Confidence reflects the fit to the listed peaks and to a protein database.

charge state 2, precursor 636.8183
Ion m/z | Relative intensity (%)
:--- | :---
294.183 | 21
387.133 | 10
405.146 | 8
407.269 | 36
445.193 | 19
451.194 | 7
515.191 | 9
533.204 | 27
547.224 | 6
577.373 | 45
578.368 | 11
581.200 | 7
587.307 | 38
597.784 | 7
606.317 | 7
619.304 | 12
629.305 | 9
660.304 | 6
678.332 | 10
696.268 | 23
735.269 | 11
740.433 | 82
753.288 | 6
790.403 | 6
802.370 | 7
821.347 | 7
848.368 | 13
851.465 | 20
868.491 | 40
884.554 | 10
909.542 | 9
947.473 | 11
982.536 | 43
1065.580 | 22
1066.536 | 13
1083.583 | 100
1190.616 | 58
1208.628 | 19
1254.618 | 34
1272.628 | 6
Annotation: 294.183 -> y2, 387.133 -> b3-H2O, 405.146 -> b3, 407.269 -> y3, 515.191 -> b4-H2O, 533.204 -> b4, 577.373 -> y5, 696.268 -> b5, 735.269 -> b6-H2O, 740.433 -> y6, 753.288 -> b6, 802.370 -> b7-CH4SO, 848.368 -> b7-H2O, 851.465 -> y7-NH3, 868.491 -> y7, 982.536 -> y8, 1065.580 -> y9-H2O, 1083.583 -> y9, 1272.628 -> parent
Potential peptides:
* [Acetyl]-M[Oxidation]TNQYGILFK | 99%
PTMs: acetylation on the N-terminus and oxidation on M1; Molecular formula: C58H89N13O17S; Monoisotopic mass: 1271.6220 Da; Error: +0.0 ppm; Bond coverage: 8 of 9; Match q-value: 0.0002; Precursor neutral mass: 1271.622 Da; Stretches of unproven order: F9-K10

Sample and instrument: Organisms in this study: Caenorhabditis elegans and Homo sapiens. Sample conditions: strain: Flp-In T-REx 293 (HEK293-derived). Digest: trypsin. Run on timsTOF Pro.